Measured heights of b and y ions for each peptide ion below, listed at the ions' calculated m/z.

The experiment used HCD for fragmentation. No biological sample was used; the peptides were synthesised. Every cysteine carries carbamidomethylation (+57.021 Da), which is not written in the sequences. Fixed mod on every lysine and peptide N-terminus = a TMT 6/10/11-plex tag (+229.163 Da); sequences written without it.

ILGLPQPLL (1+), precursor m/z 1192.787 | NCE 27
342.24/200 = y3
343.25/90 = b1
456.34/110 = b2
470.30/20 = y4
513.36/210 = b3
567.35/250 = y5
626.44/999 = b4
680.43/30 = y6
723.50/50 = b5
850.54/40 = y8
851.56/390 = b6
1061.69/130 = b8

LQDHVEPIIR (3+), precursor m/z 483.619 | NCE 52
175.12/559 = y1
288.20/130 = y2
343.25/569 = b1
362.20/90 = b4^2
401.29/70 = y3
471.31/350 = b2
498.34/340 = y4
586.34/999 = b3
627.38/60 = y5
723.40/50 = b4
726.45/40 = y6

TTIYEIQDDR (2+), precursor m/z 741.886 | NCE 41
175.12/999 = y1
290.15/959 = y2
331.22/240 = b1
405.17/60 = y3
432.27/400 = b2
533.23/50 = y4
545.35/400 = b3
646.32/170 = y5
708.41/270 = b4
775.36/40 = y6
837.46/350 = b5
938.42/80 = y7
950.54/50 = b6
1051.51/40 = y8
1078.60/10 = b7
1152.55/50 = y9
1193.63/10 = b8

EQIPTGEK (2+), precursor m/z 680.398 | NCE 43
359.21/509 = b1
376.28/200 = y1
487.27/999 = b2
505.32/50 = y2
562.34/140 = y3
600.36/240 = b3
663.39/80 = y4
697.41/10 = b4
760.44/519 = y5
798.46/10 = b5
873.52/40 = y6
984.52/20 = b7
1001.58/10 = y7

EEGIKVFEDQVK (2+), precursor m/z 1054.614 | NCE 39
359.21/509 = b1
376.28/999 = y1
475.34/270 = y2
488.26/390 = b2
545.28/659 = b3
603.40/460 = y3
631.38/140 = b7^2
658.36/460 = b4
718.43/180 = y4
753.42/300 = b9^2
847.47/160 = y5
994.54/170 = y6
1015.62/719 = b5
1093.61/120 = y7
1114.69/320 = b6
1261.76/90 = b7
1390.80/130 = b8
1505.83/410 = b9
1633.88/100 = b10
1750.02/90 = y11

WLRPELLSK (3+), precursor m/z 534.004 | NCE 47
343.22/130 = b3^2
376.28/480 = y1
391.75/30 = b4^2
416.25/699 = b1
456.27/380 = b5^2
463.31/999 = y2
512.81/70 = b6^2
529.33/410 = b2
569.35/60 = b7^2
576.39/470 = y3
592.88/50 = y8^2
612.87/30 = b8^2
685.43/40 = b3
689.48/200 = y4
818.52/50 = y5
911.53/80 = b5
915.57/210 = y6
1024.61/30 = b6